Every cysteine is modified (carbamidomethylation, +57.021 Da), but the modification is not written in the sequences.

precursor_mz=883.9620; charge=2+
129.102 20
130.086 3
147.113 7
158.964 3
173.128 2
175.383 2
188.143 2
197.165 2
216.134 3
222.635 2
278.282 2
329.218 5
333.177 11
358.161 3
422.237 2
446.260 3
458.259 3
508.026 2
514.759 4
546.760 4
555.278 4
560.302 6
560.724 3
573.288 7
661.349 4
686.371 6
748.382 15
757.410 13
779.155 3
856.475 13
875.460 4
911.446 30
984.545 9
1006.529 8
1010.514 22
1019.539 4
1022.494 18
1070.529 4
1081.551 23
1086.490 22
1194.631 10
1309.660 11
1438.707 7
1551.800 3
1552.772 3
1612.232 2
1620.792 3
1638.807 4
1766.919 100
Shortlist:
  KSLEDLAVYSTNLGEK	0.99
Elemental formula: C77H127N19O28 | Theoretical neutral mass: 1765.9098 Da | Precursor mass error: -0.2 ppm | Share of listed intensity explained: 76% | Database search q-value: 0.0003 | Protein: A-type ATP synthase subunit I (atpI, A0A060HN12) | Location: 179-194 | Organism: Nitrososphaera viennensis
Peak labels: 129.102 is y1-H2O+, 130.086 is y1-NH3+, 147.113 is y1+, 216.134 is b2+, 329.218 is b3+, 333.177 is y3+, 358.161 is int LED, 446.260 is y4+, 458.259 is b4+, 555.278 is b5-H2O+, 560.302 is y5+, 573.288 is b5+, 661.349 is y6+, 686.371 is b6+, 748.382 is y7+, 757.410 is b7+, 856.475 is b8+, 911.446 is y8+, 1010.514 is y9+, 1019.539 is b9+, 1081.551 is y10+, 1194.631 is y11+, 1309.660 is y12+, 1438.707 is y13+, 1551.800 is y14+, 1638.807 is y15+, 1766.919 is precursor+

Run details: Taxonomy: Nitrososphaera viennensis EN76. Proteins were digested with trypsin. These spectra were measured on Q Exactive HF. Fragment m/z values are singly charged equivalents where a charge could be assigned, and as recorded otherwise.